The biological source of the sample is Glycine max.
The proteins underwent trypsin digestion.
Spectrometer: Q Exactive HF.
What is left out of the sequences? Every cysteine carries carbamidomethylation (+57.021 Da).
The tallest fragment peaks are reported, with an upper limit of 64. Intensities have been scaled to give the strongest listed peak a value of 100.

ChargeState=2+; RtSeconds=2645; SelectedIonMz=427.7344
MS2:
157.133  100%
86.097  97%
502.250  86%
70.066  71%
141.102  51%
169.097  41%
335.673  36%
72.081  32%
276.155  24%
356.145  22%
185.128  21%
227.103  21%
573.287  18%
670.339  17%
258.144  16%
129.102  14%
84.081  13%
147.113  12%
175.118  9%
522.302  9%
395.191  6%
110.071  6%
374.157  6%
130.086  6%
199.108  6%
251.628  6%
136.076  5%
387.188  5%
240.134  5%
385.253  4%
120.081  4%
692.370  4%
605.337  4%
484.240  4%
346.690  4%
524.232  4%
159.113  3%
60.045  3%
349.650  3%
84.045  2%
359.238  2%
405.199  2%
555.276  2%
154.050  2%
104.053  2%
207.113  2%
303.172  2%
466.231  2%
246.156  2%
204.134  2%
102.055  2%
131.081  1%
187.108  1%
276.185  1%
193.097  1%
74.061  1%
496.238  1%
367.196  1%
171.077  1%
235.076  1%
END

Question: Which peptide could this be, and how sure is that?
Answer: {"ALPAPEEK": "99%"}

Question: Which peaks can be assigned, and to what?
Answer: 70.066 (immonium P); 84.045 (immonium E-H2O); 84.081 (immonium K-NH3); 86.097 (immonium L/I); 102.055 (immonium E); 129.102 (y1-H2O); 130.086 (y1-NH3); 141.102 (int. PA-CO); 147.113 (y1); 157.133 (a2); 169.097 (int. PA); 185.128 (b2); 199.108 (int. PE-CO); 227.103 (int. PE); 251.628 (y4^2); 258.144 (y2-H2O); 276.155 (y2); 335.673 (y6^2); 356.145 (int. PEE); 387.188 (y3-H2O); 395.191 (int. PAPE); 405.199 (y3); 484.240 (y4-H2O); 502.250 (y4); 524.232 (int. PAPEE); 555.276 (y5-H2O); 573.287 (y5); 670.339 (y6)

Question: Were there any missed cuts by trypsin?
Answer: None.

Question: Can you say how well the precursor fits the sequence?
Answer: The calculated value is m/z 427.7345, and the resulting error is -0.3 ppm.